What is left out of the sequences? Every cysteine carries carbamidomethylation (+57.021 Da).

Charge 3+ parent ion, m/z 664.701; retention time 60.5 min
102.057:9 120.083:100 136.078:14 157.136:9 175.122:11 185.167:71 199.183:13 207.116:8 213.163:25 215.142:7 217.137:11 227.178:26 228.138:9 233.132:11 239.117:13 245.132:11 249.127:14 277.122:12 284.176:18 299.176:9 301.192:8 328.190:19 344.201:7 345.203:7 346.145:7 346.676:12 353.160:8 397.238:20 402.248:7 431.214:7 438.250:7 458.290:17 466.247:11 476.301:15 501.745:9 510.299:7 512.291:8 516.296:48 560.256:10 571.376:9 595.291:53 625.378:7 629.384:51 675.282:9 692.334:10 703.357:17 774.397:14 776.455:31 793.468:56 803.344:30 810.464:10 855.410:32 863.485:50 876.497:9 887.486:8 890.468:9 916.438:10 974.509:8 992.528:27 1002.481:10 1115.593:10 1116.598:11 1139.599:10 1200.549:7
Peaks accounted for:
102.057  imm(E)
120.083  imm(F)
185.167  a2
213.163  b2
284.176  y2
397.238  y7++
431.214  internal-PFW
510.299  internal-PAILD
512.291  y4
560.256  internal-PFWE
625.378  y5
675.282  internal-PFWED
793.468  y7
803.344  internal-PFWEDQ
890.468  y15++
Peptide: VIPFWEDQIAPAILDHK (confidence 90%)
Matched intensity: 34%
Cleavages seen: 5 of 16
Protein: 2,3-bisphosphoglycerate-dependent phosphoglycerate mutase (gpmA, A0A2R8A334)
Residues the ladder does not order: V1-I2, P3-A10, P11-A12, L14-D15, H16-K17
Probable second peptide in the scan: THNLEPYFESFINNLR (3+, m/z 665.34): y1 175.122, b2 239.117, b3 353.160, y3 402.248, b4 466.247, y4 516.296, b5 595.291, y5 629.384, y6 776.455, b7 855.410, y7 863.485, y8 992.528, b8 1002.481, y9 1139.599

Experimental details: Cleavage enzyme: trypsin. The fragmentation method was HCD, and the measurements were made on Q Exactive HF-X.